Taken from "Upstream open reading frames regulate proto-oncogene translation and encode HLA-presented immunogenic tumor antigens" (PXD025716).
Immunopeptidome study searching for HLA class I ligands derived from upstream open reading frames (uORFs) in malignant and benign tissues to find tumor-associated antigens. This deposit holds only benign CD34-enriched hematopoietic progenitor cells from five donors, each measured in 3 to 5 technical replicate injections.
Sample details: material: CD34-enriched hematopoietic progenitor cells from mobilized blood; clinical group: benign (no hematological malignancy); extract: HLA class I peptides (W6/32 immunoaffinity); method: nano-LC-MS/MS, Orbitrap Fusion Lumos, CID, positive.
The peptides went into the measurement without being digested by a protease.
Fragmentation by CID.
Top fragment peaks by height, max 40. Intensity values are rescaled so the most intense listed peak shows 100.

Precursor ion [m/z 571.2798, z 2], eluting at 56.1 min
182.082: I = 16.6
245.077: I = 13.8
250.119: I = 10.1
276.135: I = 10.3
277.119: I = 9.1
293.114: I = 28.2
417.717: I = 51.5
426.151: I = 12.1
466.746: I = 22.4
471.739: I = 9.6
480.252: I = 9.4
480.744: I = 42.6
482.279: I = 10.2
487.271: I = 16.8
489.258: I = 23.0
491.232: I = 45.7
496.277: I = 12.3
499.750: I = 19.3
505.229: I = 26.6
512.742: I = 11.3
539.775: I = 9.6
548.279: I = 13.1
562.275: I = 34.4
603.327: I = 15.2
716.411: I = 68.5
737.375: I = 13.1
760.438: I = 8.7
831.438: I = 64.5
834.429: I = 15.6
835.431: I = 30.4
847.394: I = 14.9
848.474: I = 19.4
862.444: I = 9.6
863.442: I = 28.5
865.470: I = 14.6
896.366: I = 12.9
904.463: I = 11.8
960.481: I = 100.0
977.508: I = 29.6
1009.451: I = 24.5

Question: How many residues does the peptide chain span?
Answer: The peptide is 9 residues long.

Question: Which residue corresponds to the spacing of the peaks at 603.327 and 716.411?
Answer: Taking the difference yields 113.084, in agreement with leucine or isoleucine (L/I), residue mass 113.084.

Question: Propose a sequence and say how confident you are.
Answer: LARDFLDEY (99%)

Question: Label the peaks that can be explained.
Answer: [(182.082, "y1"), (245.077, "DE internal"), (293.114, "y2-18"), (426.151, "y3"), (471.739, "b8-18^2"), (480.744, "b8^2"), (505.229, "FLDE internal"), (562.275, "precursor-18^2"), (603.327, "b5"), (716.411, "b6"), (831.438, "b7"), (960.481, "b8")]

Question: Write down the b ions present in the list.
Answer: b5, b6, b7 and b8.

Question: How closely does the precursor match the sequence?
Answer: A theoretical m/z of 571.2798 puts the error at -0.1 ppm.

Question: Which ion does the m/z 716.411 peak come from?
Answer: m/z 716.411 is b6: the first 6 residues (LARDFL), charge 1+.